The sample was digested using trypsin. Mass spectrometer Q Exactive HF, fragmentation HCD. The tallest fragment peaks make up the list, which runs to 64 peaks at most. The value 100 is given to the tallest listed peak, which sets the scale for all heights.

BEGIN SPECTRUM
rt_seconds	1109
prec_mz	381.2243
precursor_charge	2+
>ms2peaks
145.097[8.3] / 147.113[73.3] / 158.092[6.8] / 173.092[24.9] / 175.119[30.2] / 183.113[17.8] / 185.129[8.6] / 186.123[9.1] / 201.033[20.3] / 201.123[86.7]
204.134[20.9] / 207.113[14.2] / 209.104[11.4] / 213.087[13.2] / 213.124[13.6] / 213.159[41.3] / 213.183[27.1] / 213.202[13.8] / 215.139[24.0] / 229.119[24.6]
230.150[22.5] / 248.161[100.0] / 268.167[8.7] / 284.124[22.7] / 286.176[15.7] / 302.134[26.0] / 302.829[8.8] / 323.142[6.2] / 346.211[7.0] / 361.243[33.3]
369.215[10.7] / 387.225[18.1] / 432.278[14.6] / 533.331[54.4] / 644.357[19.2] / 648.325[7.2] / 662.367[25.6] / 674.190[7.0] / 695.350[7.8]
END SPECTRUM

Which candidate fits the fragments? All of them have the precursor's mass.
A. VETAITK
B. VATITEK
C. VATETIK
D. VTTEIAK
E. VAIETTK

A: VETAITK.

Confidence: 99%
Ions assigned:
ion	m/z
internal-TA-CO	145.097
y1	147.113
internal-TA	173.092
internal-AI	185.129
a2	201.123
internal-IT	215.139
b2	229.119
y2-H2O	230.150
y2	248.161
internal-TAI-H2O	268.167
internal-ETA-H2O	284.124
internal-TAI	286.176
internal-ETA	302.134
y3	361.243
internal-TAIT	387.225
y4	432.278
y5	533.331
y6-H2O	644.357
y6	662.367